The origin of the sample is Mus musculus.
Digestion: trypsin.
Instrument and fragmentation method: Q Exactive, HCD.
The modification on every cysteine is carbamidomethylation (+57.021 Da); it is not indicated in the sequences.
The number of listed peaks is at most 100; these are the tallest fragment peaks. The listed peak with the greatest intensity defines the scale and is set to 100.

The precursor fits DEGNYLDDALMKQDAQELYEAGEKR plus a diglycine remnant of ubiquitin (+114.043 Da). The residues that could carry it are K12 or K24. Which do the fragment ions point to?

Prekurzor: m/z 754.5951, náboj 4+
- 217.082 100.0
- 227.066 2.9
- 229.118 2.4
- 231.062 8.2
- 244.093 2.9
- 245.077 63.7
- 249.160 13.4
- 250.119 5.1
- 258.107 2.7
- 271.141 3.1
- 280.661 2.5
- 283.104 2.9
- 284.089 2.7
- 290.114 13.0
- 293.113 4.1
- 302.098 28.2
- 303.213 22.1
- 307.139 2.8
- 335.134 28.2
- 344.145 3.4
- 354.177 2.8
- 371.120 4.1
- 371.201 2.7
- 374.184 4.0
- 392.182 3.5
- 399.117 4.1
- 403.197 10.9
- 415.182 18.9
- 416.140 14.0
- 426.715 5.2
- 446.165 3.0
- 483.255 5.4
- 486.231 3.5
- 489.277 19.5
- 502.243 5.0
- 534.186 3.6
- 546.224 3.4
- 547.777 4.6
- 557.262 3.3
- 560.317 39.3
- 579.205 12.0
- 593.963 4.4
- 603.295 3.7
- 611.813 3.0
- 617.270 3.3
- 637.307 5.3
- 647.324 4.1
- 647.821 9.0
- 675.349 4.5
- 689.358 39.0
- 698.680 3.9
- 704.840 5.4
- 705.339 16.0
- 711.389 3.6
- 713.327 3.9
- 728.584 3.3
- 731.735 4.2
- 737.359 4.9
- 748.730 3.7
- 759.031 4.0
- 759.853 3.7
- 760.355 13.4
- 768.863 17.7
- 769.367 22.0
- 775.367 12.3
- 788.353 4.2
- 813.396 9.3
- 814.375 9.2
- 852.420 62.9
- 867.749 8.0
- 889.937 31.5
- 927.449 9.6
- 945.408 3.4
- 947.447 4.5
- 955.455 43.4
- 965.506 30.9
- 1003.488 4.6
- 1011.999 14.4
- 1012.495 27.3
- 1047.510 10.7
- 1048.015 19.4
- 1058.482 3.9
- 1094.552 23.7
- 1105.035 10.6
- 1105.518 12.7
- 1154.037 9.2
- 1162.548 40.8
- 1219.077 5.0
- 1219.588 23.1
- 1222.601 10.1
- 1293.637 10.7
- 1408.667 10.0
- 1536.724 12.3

Fits K12, not K24: y5 at 560.317, y6 at 689.358 and y7 at 852.420. The site is K12, and the peptide is written DEGNYLDDALMK(+114.04)QDAQELYEAGEKR.

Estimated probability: 99%
Ions assigned: 217.082 a2, 227.066 b2-H2O, 229.118 internal LD, 231.062 internal DD, 244.093 internal QD, 245.077 b2, 258.107 internal QE, 280.661 y5++, 284.089 b3-H2O, 293.113 internal YE, 302.098 b3, 303.213 y2, 335.134 internal GNY, 344.145 internal LDD, 371.201 internal K(+114.04)Q, 374.184 internal MK(+114.04), 392.182 internal YLD, 399.117 b4-NH3, 415.182 internal LDDA, 416.140 b4, 426.715 y7++, 483.255 y8++, 486.231 internal K(+114.04)QD, 489.277 y4, 502.243 internal MK(+114.04)Q, 547.777 y9++, 560.317 y5, 579.205 b5, 603.295 y10-NH3++, 611.813 y10++, 617.270 internal MK(+114.04)QD, 637.307 y15+++, 647.324 y11++, 689.358 y6, 698.680 y17+++, 704.840 y12++, 760.355 y13-NH3++, 768.863 y13++, 769.367 y13++ M+1, 775.367 y19+++, 852.420 y7, 889.937 y14++, 955.455 y15++, 965.506 y8, 1003.488 y16-NH3++, 1011.999 y16++, 1012.495 y16++ M+1, 1047.510 y17++, 1048.015 y17++ M+1, 1094.552 y9, 1105.035 y18++, 1154.037 y19-NH3++, 1162.548 y19++, 1219.077 y20++, 1222.601 y10, 1293.637 y11, 1408.667 y12, 1536.724 y13